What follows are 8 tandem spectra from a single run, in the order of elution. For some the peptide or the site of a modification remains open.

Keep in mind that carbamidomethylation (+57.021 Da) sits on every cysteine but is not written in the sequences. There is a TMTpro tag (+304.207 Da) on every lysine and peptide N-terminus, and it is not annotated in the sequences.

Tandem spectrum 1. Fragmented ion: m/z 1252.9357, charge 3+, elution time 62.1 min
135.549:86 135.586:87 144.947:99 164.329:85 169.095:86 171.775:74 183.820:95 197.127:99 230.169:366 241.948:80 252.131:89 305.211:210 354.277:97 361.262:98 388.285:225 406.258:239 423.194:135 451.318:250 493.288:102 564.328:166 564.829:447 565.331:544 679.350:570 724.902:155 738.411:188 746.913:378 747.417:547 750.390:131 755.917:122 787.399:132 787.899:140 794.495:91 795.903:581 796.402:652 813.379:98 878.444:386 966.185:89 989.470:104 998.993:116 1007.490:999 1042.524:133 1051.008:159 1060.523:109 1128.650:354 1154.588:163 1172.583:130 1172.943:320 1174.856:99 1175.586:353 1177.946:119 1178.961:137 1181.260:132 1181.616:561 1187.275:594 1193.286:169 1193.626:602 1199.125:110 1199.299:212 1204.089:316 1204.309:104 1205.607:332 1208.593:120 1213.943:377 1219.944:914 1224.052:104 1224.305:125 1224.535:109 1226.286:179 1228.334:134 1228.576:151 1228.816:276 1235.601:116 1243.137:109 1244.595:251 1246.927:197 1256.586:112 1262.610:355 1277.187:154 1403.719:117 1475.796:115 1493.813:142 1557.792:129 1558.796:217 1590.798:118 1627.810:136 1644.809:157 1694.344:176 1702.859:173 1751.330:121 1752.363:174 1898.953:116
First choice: TSADAQEPASPVVSPQQS(ph)PPTS(ph)PHTWRK isolated at M+2 [probable] or TSADAQEPASPVVSPQQS(ph)PPT(ph)SPHTWRK isolated at M+2 [outside chance]
The peaks do not settle the modification site.
Molecular formula: C145[13C]14H252N40[15N]4O56P2
Fragment annotation (best match):
whole tag	305.21
b1+	406.26
y1+	451.32
b2+	493.29
b3+	564.33
y6++	564.83
y6++ M+1	565.33
b4+	679.35
y10-H3PO4++	746.91
y10-H3PO4++ M+1	747.42
b5+	750.39
y10++	795.90
y10++ M+1	796.40
b6+	878.44
b7-H2O+	989.47
b7+	1007.49
y6+	1128.65
b9+	1175.59
b10-H2O+	1244.60
b10+	1262.61
b13+	1557.79
b13+ M+1	1558.80
y10+	1590.80
b14-NH3+	1627.81
b14+	1644.81

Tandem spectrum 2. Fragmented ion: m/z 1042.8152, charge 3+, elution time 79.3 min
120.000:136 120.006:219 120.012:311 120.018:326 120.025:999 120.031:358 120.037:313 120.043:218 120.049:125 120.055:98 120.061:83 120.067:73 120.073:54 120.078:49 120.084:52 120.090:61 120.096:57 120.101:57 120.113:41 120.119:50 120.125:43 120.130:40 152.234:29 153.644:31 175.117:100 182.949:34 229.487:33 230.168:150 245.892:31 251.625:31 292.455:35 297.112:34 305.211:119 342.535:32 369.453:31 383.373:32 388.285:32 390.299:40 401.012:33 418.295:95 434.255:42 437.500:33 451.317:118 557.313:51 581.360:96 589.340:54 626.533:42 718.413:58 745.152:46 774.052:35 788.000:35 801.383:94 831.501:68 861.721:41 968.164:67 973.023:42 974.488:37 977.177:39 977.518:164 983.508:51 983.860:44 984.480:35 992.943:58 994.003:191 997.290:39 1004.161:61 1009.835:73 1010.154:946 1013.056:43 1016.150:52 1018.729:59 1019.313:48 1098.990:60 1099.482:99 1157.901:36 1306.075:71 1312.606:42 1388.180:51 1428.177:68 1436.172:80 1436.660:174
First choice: IYHLPDAESDEDEDFKEQT(ph)R isolated at M+1 [uncertain] or IYHLPDAES(ph)DEDEDFKEQTR isolated at M+1 [outside chance]
The peaks do not settle the modification site.
Fragment annotation (best match):
F immonium	120.08
y1+	175.12
whole tag	305.21
a1+	390.30
b1+	418.30
b2+	581.36
b3+	718.41
b4+	831.50
y14-H3PO4++	992.94
y16-H3PO4++	1098.99
y8+	1436.66

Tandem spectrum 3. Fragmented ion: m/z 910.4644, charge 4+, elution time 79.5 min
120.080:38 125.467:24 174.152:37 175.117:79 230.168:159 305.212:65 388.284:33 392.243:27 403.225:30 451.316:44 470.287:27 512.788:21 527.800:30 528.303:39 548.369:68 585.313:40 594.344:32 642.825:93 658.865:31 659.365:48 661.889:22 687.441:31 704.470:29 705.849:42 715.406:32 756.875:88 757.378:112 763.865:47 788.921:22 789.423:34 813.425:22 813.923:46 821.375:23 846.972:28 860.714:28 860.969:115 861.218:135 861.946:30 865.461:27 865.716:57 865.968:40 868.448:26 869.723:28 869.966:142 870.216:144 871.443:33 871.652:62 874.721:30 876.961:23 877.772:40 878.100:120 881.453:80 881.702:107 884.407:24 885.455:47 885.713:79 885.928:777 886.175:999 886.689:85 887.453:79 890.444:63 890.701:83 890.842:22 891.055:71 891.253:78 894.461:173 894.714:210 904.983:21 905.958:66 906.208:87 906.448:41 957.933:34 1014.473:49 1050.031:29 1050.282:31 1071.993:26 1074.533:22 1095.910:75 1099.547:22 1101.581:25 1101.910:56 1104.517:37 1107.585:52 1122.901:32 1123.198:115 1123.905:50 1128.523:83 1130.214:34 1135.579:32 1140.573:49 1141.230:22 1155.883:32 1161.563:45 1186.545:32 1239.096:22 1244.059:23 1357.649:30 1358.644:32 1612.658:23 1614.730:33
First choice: SFSKEELM(ox)SS(ph)DLEETAGSTSIPKR isolated at M+1 [outside chance] or SFSKEELM(ox)S(ph)SDLEETAGSTSIPKR isolated at M+1 [outside chance] or SFSKEELM(ox)SSDLEETAGS(ph)TSIPKR isolated at M+1 [outside chance] or SFSKEELM(ox)SSDLEETAGSTS(ph)IPKR isolated at M+1 [outside chance]
The peaks do not settle the modification site.
Fragment annotation (best match):
F immonium	120.08
y1+	175.12
whole tag	305.21
b1+	392.24
b5++	594.34
b6++	658.87
b6++ M+1	659.37
y3-NH3+	687.44
y3+	704.47
b7++	715.41
b8++	788.92
b8++ M+1	789.42
y13++	846.97
precursor-H3PO4++++	885.71
precursor-NH3++++	905.96
precursor-NH3++++ M+1	906.21
y18++	1161.56

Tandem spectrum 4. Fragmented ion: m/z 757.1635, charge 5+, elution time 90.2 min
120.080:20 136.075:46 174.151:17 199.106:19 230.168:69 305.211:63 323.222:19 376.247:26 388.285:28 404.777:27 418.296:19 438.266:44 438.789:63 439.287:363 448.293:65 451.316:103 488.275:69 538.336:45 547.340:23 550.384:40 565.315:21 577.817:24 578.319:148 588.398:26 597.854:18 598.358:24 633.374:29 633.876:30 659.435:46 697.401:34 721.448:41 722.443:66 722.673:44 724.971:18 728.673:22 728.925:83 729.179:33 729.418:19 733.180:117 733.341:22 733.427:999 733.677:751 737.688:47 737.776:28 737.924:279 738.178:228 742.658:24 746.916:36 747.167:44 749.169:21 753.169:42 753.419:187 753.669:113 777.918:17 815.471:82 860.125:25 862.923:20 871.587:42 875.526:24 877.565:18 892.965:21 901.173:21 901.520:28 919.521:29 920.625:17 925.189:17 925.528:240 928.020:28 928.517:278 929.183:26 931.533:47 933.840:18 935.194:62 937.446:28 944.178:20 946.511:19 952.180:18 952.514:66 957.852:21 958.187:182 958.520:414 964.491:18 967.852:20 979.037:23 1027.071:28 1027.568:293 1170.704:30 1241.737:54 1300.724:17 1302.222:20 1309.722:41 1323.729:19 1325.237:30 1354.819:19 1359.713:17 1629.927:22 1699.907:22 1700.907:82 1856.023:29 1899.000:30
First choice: LGLAVIHGEAQCTELDM(ox)DDGRHS(ph)PPMVK isolated at M+1 [favoured] or LGLAVIHGEAQCT(ph)ELDM(ox)DDGRHSPPMVK isolated at M+1 [outside chance]
The peaks do not settle the modification site.
Fragment annotation (best match):
whole tag	305.21
b1+	418.30
y5++	438.27
y1+	451.32
y2+	550.38
b3+	588.40
b9++	597.85
b9++ M+1	598.36
b10++	633.37
b10++ M+1	633.88
b4+	659.44
b11++	697.40
b6+	871.59
y5+	875.53

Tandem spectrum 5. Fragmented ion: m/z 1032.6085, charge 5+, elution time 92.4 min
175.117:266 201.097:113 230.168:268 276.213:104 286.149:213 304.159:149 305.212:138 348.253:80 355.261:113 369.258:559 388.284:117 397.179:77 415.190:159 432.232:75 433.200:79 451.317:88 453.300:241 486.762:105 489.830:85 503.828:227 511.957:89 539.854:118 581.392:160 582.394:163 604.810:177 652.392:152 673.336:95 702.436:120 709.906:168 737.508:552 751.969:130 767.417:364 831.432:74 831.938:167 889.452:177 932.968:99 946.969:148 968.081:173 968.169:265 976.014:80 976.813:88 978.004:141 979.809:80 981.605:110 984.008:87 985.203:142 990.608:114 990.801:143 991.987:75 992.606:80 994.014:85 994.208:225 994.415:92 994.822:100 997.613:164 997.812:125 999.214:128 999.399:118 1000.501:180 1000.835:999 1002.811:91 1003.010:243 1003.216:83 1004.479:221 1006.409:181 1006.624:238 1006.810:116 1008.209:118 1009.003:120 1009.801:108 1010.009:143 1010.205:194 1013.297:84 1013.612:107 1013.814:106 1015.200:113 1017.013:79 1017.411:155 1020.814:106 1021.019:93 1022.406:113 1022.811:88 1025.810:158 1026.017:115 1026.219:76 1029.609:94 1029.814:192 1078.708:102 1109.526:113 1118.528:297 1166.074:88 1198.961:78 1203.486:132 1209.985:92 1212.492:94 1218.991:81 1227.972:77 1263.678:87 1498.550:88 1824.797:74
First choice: unidentified

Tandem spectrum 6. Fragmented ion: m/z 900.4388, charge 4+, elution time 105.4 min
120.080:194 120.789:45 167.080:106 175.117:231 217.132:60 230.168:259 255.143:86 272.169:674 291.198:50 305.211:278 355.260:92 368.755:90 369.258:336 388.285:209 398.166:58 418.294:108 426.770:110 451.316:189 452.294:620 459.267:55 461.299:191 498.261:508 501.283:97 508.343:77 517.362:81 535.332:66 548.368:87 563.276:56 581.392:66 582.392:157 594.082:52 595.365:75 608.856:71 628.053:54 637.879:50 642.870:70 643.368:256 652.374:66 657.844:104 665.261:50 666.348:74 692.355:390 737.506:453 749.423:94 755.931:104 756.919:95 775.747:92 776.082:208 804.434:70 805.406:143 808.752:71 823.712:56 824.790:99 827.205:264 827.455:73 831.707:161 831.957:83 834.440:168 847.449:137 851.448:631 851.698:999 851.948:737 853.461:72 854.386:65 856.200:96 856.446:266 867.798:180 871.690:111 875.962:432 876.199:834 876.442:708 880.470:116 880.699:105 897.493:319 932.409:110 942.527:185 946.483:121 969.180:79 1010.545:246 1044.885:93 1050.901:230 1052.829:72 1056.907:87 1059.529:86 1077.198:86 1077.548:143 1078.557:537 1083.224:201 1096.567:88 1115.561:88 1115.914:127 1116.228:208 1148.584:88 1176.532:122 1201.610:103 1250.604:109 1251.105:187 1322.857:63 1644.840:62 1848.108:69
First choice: KPS(ph)PSES(ph)PEPWKPFPAVS(ph)PEPR [secure]
Molecular formula: C137[13C]21H246N31[15N]6O51P3
Fragment annotation:
F immonium	120.08
y1+	175.12
y2-NH3+	255.14
y2+	272.17
whole tag	305.21
b1++	369.26
b3-H3PO4++	452.29
y4+	498.26
b3++	501.28
b6-H3PO4++	608.86
b6++	657.84
y5+	665.26
y6-H3PO4+	666.35
b7-H3PO4++	692.36
b1+	737.51
y11-H3PO4++	755.93
b9-H3PO4++	805.41
y8-H3PO4+	834.44
b9++	854.39
y13-H3PO4++	897.49
y8+	932.41
PEPWK internal	942.53
y13++	946.48
y15-H3PO4++	1010.55
y15++	1059.53
y10-H3PO4+	1078.56
y10+	1176.53
y19-H3PO4++	1250.60
y19-H3PO4++ M+1	1251.11

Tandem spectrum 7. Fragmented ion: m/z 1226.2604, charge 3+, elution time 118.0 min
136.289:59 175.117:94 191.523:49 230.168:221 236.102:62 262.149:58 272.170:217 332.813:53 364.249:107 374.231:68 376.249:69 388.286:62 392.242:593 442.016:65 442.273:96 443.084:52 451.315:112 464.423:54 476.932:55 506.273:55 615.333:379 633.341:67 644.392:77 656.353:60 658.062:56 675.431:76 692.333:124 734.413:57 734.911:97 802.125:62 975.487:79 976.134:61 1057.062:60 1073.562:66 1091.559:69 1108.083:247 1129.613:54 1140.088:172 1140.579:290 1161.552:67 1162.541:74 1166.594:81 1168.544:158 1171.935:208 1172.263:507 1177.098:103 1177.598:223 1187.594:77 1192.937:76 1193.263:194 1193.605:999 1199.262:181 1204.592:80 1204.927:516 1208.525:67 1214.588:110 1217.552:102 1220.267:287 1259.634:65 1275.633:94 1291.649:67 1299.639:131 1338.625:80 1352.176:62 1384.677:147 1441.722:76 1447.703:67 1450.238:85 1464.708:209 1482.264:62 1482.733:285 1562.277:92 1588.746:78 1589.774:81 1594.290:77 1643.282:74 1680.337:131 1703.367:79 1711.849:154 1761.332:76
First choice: SPGS(ph)PVGEGTGSPPKWQIGEQEFEALM(ox)R isolated at M+1 [uncertain] or SPGS(ph)PVGEGTGSPPKWQ(deam)IGEQEFEALM(ox)R [outside chance] or SPGSPVGEGTGS(ph)PPKWQIGEQEFEALM(ox)R isolated at M+1 [outside chance]
Fragment annotation (best match):
y1+	175.12
a1+	364.25
b1+	392.24
y4-CH4SO+	442.27
y4+	506.27
b4-H3PO4+	615.33
y8-CH4SO+	975.49
y15++	1091.56
y16-CH4SO++	1108.08
y16++	1140.09
y10-CH4SO+	1161.55
precursor-H3PO4+++	1193.26
precursor-H3PO4+++ M+1	1193.61
precursor-CH4SO+++	1204.59
precursor-CH4SO+++ M+1	1204.93
y10-NH3+	1208.53
precursor-NH3+++	1220.27
b12-H3PO4+	1299.64
y11+	1338.63
b22++	1447.70

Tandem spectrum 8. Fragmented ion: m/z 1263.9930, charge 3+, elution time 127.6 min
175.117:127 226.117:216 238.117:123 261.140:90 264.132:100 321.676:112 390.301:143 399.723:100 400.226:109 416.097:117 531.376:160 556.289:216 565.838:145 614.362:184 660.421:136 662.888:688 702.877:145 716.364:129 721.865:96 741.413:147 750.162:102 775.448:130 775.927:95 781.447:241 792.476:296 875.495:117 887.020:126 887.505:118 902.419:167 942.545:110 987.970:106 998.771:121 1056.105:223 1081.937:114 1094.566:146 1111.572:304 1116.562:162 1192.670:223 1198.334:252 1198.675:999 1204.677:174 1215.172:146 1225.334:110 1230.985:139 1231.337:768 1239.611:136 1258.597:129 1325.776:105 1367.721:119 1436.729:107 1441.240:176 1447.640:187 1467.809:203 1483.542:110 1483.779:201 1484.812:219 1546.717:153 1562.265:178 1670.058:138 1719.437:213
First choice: ILEGPQQSLSGS(ph)PLQPIPAS(ph)PPPQIPPGLRPR isolated at M+1 [uncertain] or ILEGPQQS(ph)LSGSPLQPIPAS(ph)PPPQIPPGLRPR isolated at M+1 [outside chance] or ILEGPQQSLS(ph)GSPLQPIPAS(ph)PPPQIPPGLRPR isolated at M+1 [outside chance]
The peaks do not settle the modification site.
Fragment annotation (best match):
y1+	175.12
a1+	390.30
b2+	531.38
y10++	565.84
y11++	614.36
b3+	660.42
y12++	662.89
y7-NH3+	775.45
y15-H3PO4++	781.45
y7+	792.48
b6+	942.55
precursor-H3PO4+++	1230.99
b12-H3PO4+	1483.78

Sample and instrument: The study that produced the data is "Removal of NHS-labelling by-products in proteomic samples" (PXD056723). Species in the dataset: Homo sapiens and Bos taurus. Tryptic digests labelled with TMTpro, quenched/treated with Tris, hydroxylamine or methylamine (or methanol, ammonium hydroxide for protein mix, 3 h); channels pooled and phosphopeptides enriched with magnetic Zr IMAC beads; LC-MS/MS on Orbitrap Ascend. The sample: strain: Expi293; material: cell line tryptic peptides; treatment: pooled quench conditions; extract: phosphopeptide enriched (Zr IMAC); pooled channels: Tris, hydroxylamine, methylamine quench. For digestion, trypsin was used. Acquisition details: instrument Orbitrap Ascend, fragmentation HCD.